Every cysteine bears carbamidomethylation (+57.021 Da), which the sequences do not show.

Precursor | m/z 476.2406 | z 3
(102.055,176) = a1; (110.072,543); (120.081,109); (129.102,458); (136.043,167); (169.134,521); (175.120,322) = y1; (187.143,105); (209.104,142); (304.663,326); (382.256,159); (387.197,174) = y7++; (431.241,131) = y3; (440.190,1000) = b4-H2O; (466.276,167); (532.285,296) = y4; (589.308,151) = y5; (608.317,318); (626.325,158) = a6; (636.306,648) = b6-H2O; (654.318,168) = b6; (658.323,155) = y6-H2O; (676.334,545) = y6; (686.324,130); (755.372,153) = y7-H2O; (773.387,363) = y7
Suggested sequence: EDGRPVPSGTQQR, probability 99%
Molecular formula: C57H95N21O22
Error: +2.7 ppm
Measured neutral mass: 1425.700 Da
Residues the ladder does not order: E1-V6

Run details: Species in the dataset: Homo sapiens and Mus musculus. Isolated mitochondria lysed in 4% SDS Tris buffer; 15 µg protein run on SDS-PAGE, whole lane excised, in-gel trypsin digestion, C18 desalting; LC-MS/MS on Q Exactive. Sample details: material: iPSC-derived cardiomyocytes; time: day 12 of differentiation; extract: mitochondria-enriched protein extract. Proteolysis: trypsin. Run on Q Exactive.